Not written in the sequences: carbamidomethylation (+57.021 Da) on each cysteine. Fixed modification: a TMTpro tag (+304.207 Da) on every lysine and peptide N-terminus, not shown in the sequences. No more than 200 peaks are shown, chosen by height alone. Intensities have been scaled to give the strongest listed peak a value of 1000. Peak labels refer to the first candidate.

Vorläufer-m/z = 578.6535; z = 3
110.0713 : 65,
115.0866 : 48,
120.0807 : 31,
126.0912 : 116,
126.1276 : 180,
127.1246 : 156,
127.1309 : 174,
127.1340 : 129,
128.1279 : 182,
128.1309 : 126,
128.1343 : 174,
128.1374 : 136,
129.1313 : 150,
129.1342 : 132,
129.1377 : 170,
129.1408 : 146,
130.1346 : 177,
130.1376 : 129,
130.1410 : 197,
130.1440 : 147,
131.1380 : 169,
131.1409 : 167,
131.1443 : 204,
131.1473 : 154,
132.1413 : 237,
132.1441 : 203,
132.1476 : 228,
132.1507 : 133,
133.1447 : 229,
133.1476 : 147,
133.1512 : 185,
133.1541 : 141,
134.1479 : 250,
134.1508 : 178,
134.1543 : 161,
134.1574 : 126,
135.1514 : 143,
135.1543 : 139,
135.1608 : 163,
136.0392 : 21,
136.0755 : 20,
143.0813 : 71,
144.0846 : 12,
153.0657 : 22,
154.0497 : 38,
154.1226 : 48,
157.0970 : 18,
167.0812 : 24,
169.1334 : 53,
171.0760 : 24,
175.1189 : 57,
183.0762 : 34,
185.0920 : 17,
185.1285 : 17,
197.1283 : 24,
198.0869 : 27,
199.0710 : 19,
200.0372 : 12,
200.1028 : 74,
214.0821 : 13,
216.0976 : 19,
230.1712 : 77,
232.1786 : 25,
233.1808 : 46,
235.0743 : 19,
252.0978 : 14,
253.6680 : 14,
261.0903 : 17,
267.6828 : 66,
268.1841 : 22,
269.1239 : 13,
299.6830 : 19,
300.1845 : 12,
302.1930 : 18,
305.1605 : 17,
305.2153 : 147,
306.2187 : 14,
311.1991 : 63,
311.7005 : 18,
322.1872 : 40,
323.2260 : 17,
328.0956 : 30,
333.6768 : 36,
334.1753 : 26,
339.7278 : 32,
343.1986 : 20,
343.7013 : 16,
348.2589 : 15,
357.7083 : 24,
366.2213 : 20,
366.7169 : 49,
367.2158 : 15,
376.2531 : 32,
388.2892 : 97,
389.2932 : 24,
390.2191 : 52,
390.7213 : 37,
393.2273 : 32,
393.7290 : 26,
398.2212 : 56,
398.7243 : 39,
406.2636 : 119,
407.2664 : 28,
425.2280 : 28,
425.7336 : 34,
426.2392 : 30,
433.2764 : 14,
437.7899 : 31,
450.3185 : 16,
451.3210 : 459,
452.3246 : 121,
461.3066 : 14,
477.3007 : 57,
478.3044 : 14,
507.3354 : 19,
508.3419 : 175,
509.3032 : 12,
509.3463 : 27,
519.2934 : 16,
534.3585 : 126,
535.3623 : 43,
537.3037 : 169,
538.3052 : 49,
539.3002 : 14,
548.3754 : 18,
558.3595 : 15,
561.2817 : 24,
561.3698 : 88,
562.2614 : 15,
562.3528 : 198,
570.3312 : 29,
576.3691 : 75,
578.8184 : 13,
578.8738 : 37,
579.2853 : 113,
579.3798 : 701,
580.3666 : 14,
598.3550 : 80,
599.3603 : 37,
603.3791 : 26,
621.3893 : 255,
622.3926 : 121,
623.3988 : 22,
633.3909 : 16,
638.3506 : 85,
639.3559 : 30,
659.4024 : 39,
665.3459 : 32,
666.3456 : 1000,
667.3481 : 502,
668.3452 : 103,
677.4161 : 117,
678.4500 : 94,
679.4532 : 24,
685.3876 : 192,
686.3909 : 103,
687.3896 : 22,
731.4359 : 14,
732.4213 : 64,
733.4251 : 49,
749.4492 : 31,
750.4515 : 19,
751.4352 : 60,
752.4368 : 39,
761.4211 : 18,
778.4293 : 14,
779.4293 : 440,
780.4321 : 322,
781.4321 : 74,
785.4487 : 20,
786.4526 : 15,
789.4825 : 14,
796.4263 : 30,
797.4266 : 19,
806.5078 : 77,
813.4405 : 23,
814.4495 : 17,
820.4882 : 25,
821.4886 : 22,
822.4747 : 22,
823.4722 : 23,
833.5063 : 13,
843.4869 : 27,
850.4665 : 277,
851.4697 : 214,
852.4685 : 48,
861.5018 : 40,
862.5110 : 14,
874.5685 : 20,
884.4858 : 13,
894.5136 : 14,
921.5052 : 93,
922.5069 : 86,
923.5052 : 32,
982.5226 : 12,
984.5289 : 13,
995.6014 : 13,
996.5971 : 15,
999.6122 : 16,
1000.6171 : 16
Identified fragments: y1 +K 451.3210; y2 +M[Oxidation] 598.3550; y2++ 299.6830; y3 +S 685.3876; y3++ 343.1986; y4 +Q 813.4405; y5 +A 884.4858; b1 +T 406.2636; b2 +M 537.3037; b3 +E 666.3456; b4 +L 779.4293; b5 +A 850.4665; b6 +A 921.5052; y2-CH4SO 534.3585; y2-CH4SO++ 267.6828; y3-CH4SO 621.3893; y3-CH4SO++ 311.1991; y4-CH4SO 749.4492; y4-NH3 796.4263; y4-H2O++ 398.2212; y5-CH4SO 820.4882; b2-H2O 519.2934; b4-H2O 761.4211; a2 509.3032; a3 638.3506; a4 751.4352; a5 822.4747; int AA-CO 115.0866; int AA 143.0813; int LA 185.1285; int QS-H2O 198.0869; int AQ 200.1028; int QS 216.0976; int SM[Oxidation] 235.0743; int ME 261.0903; intact tag 305.2153; reporter 126.1276; reporter 127.1246; reporter 127.1309; reporter 127.1340; reporter 128.1279; reporter 128.1309; reporter 128.1343; reporter 128.1374; reporter 129.1313; reporter 129.1342; reporter 129.1377; reporter 129.1408; reporter 130.1346; reporter 130.1376; reporter 130.1410; reporter 130.1440; reporter 131.1380; reporter 131.1409; reporter 131.1443; reporter 131.1473; reporter 132.1413; reporter 132.1441; reporter 132.1476; reporter 132.1507; reporter 133.1447; reporter 133.1476; reporter 133.1512; reporter 133.1541; reporter 134.1479; reporter 134.1508; reporter 134.1543; reporter 134.1574; reporter 135.1514; reporter 135.1543; reporter 135.1608; int AA isotope 144.0846; y2-CH4SO++ isotope 268.1841; y2++ isotope 300.1845; intact tag isotope 306.2187; y3-CH4SO++ isotope 311.7005; y3++ isotope 343.7013; y4-H2O++ isotope 398.7243; b1 isotope 407.2664; y1 isotope 452.3246; y2-CH4SO isotope 535.3623; b2 isotope 538.3052; y2 isotope 599.3603; y3-CH4SO isotope 622.3926; y3-CH4SO 2nd isotope 623.3988; a3 isotope 639.3559; b3 isotope 667.3481; b3 2nd isotope 668.3452; y3 isotope 686.3909; y3 2nd isotope 687.3896; y4-CH4SO isotope 750.4515; a4 isotope 752.4368; b4 isotope 780.4321; b4 2nd isotope 781.4321; y4-NH3 isotope 797.4266; y4 isotope 814.4495; y5-CH4SO isotope 821.4886; a5 isotope 823.4722; b5 isotope 851.4697; b5 2nd isotope 852.4685; b6 isotope 922.5069; b6 2nd isotope 923.5052
Candidates, best first:
1. TMELAAQSM[Oxidation]K (prob. 0.99)
Mods: oxidation on M9 | Elemental formula: C61[13C]14H130N14[15N]4O23S2 | Precursor error: +2.2 ppm | Bond coverage: 9 of 9 | Taxon: Homo sapiens | Residues the ladder does not order: none

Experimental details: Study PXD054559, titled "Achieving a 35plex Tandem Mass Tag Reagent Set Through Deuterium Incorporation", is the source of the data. Sample organism: Homo sapiens. The study extends TMTpro isobaric tagging to a 35-plex set by adding deuterium-containing reporter variants, normalising non-deuterated and deuterated channels as separate sub-plexes joined by a bridge channel. The approach was applied to compare protein expression between human cell lines and to a cysteine chemoproteomics experiment for compounds binding Pin1 cysteine-113. Sample details: material: cells. Digestion: trypsin. The method of fragmentation was HCD.